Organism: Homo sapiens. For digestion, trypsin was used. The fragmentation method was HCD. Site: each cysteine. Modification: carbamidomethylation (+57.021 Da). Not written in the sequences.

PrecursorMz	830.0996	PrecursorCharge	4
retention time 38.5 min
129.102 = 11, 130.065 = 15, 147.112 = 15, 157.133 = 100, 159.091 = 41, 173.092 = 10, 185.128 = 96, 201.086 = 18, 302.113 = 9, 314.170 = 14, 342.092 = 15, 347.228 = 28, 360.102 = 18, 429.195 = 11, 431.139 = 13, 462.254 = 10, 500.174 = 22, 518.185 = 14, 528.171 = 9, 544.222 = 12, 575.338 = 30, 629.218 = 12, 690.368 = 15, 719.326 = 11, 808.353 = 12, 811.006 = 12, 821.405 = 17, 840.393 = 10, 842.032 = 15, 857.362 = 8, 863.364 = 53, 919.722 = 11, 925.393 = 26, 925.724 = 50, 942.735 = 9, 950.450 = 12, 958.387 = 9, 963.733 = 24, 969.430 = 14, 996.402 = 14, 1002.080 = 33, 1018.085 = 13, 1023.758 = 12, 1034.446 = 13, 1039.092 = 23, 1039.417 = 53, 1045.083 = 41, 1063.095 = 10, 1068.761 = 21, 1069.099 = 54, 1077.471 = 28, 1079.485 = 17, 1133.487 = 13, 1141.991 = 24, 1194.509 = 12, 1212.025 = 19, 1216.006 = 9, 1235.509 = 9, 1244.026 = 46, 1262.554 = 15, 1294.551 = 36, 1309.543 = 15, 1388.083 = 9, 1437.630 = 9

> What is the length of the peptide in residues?
28 residues long.

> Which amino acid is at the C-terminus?
K, that is, lysine.

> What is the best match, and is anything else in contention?
LAEDDWTGM[Oxidation]ESEEENKKDDEEMDIDTVK (prob. 99%)

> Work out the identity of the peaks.
147.112 is y1, 347.228 is y3, 462.254 is y4, 575.338 is y5, 690.368 is y6, 821.405 is y7, 950.450 is y8, 1079.485 is y9, 1194.509 is y10, 1309.543 is y11, 1437.630 is y12, 719.326 is y12 2+, 840.393 is y14 2+, 969.430 is y16 2+, 1077.471 is y18 2+, 1141.991 is y19 2+, 1244.026 is y21 2+, 1294.551 is y22 2+, 863.364 is y22 3+, 925.393 is y23 3+, 963.733 is y24 3+, 1002.080 is y25 3+, 1045.083 is y26 3+, 1068.761 is y27 3+, 185.128 is b2, 314.170 is b3, 429.195 is b4, 544.222 is b5, 129.102 is y1-H2O, 1133.487 is y19-NH3 2+, 1212.025 is y21-CH4SO 2+, 1235.509 is y21-NH3 2+, 996.402 is b17-NH3 2+, 157.133 is a2, 173.092 is AE-CO internal, 201.086 is AE internal, 302.113 is DW internal, 342.092 is EDD-H2O internal, 360.102 is EDD internal, 431.139 is AEDD internal, 518.185 is DDWT internal, 159.091 is Imm-W, 925.724 is y23 3+ 13C, 1069.099 is y27 3+ 13C

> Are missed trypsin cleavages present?
The number of missed sites is 2: after K16 and K17.

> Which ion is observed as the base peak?
That's a2 at m/z 157.133, in other words the first 2 residues (LA), charge 1+, minus CO.